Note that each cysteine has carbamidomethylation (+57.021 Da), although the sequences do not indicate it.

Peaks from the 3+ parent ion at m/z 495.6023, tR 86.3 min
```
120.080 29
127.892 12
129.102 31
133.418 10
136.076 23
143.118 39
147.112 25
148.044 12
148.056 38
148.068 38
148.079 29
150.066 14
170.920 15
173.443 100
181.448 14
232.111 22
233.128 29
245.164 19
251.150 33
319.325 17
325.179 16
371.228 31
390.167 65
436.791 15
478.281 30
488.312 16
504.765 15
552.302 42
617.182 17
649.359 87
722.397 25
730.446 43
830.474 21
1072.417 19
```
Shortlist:
  AVLHGPFNPYELK: 0.90
Mods: none; Mass error: +1.8 ppm; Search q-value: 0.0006; Neutral mass: 1483.785 Da
Peak identities:
ion	m/z
Imm-F	120.080
y1-H2O	129.102
Imm-Y	136.076
a2	143.118
y1	147.112
y5²⁺	325.179
y3-H2O	371.228
internal PYE	390.167
b5	478.281
y4	552.302
y5	649.359
b7	722.397

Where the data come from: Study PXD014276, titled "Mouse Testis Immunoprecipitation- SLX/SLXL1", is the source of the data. Organism(s): Mus musculus. Experimental condition: material: testis lysate; treatment: SLX/SLXL1 antibody immunoprecipitation. Peptides were generated by digestion with trypsin. Fragmentation was carried out by HCD.